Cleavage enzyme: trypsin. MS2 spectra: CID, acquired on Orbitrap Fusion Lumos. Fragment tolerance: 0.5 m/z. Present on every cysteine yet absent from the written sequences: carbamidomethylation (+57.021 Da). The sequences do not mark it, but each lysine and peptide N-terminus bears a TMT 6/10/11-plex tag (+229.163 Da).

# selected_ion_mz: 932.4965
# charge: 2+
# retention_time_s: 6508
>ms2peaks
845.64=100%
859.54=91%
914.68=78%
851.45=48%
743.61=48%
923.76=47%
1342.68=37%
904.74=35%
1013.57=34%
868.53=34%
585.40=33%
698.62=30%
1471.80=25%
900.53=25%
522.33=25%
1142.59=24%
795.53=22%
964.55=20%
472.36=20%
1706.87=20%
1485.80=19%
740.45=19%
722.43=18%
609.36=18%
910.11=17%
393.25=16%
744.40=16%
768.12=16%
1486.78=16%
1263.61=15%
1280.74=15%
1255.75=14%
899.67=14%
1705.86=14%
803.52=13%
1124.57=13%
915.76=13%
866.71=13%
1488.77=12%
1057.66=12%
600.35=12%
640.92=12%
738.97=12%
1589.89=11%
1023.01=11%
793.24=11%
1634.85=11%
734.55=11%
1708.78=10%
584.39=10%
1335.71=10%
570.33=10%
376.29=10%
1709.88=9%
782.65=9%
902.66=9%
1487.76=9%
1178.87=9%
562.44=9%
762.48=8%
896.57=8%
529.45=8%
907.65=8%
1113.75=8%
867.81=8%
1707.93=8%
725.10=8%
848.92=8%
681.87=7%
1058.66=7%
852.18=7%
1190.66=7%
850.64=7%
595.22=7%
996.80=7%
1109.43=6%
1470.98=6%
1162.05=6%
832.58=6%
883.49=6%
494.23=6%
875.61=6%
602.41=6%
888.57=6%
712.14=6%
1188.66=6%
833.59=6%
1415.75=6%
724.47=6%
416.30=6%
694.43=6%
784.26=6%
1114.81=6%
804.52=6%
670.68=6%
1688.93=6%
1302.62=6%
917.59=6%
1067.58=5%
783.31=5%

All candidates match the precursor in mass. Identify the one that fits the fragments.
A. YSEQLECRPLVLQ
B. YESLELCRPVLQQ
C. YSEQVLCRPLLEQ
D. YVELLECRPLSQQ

Best fit: B
Matches (b and y ions) = 8 for A, 21 for B, 8 for C and 7 for D.

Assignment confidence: 0.99
Peaks accounted for: {"859.54": "b12^2+", "851.45": "b5", "923.76": "parent-18^2+", "1342.68": "y11", "1013.57": "y8", "1471.80": "y12", "900.53": "y7", "522.33": "b2", "1142.59": "y9", "795.53": "b11^2+", "964.55": "b6", "740.45": "y6", "722.43": "b4", "609.36": "b3", "393.25": "b1", "1263.61": "b8-17", "1280.74": "b8", "1255.75": "y10", "1124.57": "b7", "640.92": "b8^2+", "738.97": "b10^2+", "1589.89": "b11", "584.39": "y5", "883.49": "y7-17", "494.23": "a2", "694.43": "a4"}